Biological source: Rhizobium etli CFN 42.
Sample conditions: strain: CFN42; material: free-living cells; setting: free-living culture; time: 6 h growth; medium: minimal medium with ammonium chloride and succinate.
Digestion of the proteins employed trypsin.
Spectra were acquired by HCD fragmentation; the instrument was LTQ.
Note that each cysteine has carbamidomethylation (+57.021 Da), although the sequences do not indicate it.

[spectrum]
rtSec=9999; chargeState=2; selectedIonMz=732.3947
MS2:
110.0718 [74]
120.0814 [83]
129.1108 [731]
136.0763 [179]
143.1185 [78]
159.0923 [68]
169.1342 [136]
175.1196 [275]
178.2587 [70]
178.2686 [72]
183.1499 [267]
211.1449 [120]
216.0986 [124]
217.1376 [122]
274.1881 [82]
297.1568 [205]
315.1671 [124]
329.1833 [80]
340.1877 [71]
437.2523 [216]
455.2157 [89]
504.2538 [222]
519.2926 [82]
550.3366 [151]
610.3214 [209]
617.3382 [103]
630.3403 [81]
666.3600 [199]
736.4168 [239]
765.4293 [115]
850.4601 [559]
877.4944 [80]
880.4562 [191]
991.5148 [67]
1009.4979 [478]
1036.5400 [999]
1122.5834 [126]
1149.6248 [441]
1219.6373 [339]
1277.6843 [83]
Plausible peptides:
1) VSQLWNWIYVR, probability 0.99
Calculated monoisotopic mass: 1462.7721 Da
Precursor mass error: +1.9 ppm
Intensity explained: 48%
Bonds covered: 9 of 10
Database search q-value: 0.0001
Protein: Dual-specificity RNA methyltransferase RlmN (rlmN, Q2K3B1)
Species: Rhizobium etli
Peak identities:
m/z 175.12: y1
m/z 274.19: y2
m/z 437.25: y3
m/z 550.34: y4
m/z 736.42: y5
m/z 850.46: y6
m/z 1036.54: y7
m/z 1149.62: y8
m/z 1277.68: y9
m/z 315.17: b3
m/z 297.16: b3-18
m/z 216.10: int(SQ)
m/z 329.18: int(SQL)
m/z 136.08: imm. Y
m/z 159.09: imm. W